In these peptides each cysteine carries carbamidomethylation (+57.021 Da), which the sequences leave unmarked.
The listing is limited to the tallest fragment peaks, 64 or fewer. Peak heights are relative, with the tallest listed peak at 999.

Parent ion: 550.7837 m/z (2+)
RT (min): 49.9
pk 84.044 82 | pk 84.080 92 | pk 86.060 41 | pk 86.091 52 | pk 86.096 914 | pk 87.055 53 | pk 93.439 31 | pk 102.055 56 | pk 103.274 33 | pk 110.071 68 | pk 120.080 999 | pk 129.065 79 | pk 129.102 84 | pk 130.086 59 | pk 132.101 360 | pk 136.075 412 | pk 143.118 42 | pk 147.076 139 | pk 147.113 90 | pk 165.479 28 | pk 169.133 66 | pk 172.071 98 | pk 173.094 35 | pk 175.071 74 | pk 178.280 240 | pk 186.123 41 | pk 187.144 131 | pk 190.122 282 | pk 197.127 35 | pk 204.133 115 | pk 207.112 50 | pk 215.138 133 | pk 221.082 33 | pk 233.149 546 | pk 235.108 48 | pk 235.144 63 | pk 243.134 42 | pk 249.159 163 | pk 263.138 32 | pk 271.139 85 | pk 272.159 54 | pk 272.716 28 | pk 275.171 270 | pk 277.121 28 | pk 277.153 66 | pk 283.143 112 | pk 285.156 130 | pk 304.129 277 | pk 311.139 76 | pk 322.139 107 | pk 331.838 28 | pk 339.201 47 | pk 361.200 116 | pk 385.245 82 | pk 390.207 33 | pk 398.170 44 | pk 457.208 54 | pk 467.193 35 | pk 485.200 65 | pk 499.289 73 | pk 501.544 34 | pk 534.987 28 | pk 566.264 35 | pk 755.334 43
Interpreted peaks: y1+ at 132.101, y2+ at 233.149, b2+ at 175.071, b3+ at 322.139, b4+ at 485.200, b7+ at 755.334, y2-H2O+ at 215.138, y4-H2O+ at 385.245, y5-H2O+ at 499.289, b3-H2O+ at 304.129, b4-H2O+ at 467.193, b5-H2O+ at 566.264, a2+ at 147.076, a4+ at 457.208, int NG at 172.071, int SF-CO at 207.112, int SF at 235.108, int YV-CO at 235.144, int YV at 263.138, int VNG at 271.139, int GLT at 272.159, int FY-CO at 283.143, int NGL at 285.156, int FY at 311.139, int SFY at 398.170, imm(L/I) at 86.096, imm(N) at 87.055, imm(F) at 120.080, imm(Y) at 136.075
Ranking:
* SSFYVNGLTL (0.99)
Mass error: -1.9 ppm
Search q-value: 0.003
Protein match: Profilin-1 (PFN1, P07737)
Residues: 57-66
Cleavage: one end was not made by the enzyme

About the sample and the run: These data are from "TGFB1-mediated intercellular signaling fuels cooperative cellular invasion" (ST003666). Biological source: Homo sapiens. Conditions of this sample: material: conditioned medium; strain: leader subpopulation. Protein digestion was performed with trypsin. Setup: Thermo Orbitrap Fusion Lumos Tribrid, HCD.